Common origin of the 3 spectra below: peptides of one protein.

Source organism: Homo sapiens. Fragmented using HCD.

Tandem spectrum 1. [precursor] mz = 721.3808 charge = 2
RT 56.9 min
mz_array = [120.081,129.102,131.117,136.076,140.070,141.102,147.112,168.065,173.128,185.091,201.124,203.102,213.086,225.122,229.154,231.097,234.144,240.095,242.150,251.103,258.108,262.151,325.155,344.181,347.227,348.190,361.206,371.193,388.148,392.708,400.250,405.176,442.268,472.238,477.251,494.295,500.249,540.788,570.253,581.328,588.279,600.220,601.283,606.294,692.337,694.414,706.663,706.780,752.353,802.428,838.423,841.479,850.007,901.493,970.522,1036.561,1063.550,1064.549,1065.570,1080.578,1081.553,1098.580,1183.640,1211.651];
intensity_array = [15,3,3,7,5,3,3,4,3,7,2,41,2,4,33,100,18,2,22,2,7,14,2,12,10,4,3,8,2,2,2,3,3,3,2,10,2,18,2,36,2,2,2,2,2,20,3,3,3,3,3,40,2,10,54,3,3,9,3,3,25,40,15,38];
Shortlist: {"TEIQEFISFISK": 0.99}
Assignments:
y1	147.112
y2	234.144
y3	347.227
y4	494.295
y5	581.328
y6	694.414
y7	841.479
y8	970.522
y9	1098.580
y10	1211.651
b2	231.097
b3	344.181
b4	472.238
b5	601.283
y1-18	129.102
y8-17(2+)	477.251
y9-18	1080.578
y9-17	1081.553
y9-18(2+)	540.788
b2-18	213.086
a2	203.102
int IS-28	173.128
int IS	201.124
int QE-18	240.095
int IQ	242.150
int QE	258.108
int FIS	348.190
int EIQ	371.193
int QEF	405.176
imm. F	120.081

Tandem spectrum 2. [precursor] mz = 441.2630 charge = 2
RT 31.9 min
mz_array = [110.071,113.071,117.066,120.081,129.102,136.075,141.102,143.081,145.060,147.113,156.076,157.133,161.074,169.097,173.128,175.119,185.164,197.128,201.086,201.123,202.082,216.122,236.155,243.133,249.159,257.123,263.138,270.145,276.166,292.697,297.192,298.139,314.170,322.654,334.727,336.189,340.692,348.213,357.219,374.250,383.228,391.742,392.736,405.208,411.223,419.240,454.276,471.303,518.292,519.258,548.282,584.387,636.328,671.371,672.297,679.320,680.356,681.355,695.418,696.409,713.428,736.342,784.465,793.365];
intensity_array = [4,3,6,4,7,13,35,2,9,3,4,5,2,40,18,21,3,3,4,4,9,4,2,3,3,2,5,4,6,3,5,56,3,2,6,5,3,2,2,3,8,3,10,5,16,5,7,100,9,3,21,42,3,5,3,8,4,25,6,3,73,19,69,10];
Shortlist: {"PAELPAKR": 0.99}
Assignments:
y1	175.119
y3	374.250
y4	471.303
y4(2+)	236.155
y5	584.387
y5(2+)	292.697
y6	713.428
y6(2+)	357.219
y7	784.465
y7(2+)	392.736
b2	169.097
b3	298.139
b4	411.223
y4-17	454.276
y6-18	695.418
y6-17	696.409
y6-18(2+)	348.213
a2	141.102
a3	270.145
a4	383.228
int AE	201.086
int EL	243.133
int PAK	297.192
int AEL	314.170

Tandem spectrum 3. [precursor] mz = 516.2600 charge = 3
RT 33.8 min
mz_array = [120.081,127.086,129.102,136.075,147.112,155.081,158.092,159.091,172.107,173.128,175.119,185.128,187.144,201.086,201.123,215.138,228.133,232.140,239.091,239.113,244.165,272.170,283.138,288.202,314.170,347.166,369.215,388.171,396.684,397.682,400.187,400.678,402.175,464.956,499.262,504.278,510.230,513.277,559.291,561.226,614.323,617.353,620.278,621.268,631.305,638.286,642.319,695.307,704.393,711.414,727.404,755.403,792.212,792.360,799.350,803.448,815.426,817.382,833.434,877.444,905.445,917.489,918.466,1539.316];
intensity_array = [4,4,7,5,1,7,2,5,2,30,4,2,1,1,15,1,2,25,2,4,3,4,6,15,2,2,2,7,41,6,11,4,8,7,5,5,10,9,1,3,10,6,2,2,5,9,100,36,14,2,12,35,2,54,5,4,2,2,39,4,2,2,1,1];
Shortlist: {"RNELEIPGQYDGR": 0.99}
Assignments:
y1	175.119
y2	232.140
y3	347.166
y4	510.230
y5	638.286
y6	695.307
y7	792.360
y7(2+)	396.684
y8	905.445
b4	513.277
b5	642.319
b6	755.403
y1-17	158.092
y5-18	620.278
y7-17(2+)	388.171
a5	614.323
a6	727.404
int PG-28	127.086
int PG	155.081
int PGQ	283.138
int PGQYD	561.226
imm. Y	136.075

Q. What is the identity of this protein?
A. DNA-dependent protein kinase catalytic subunit (PRKDC, P78527).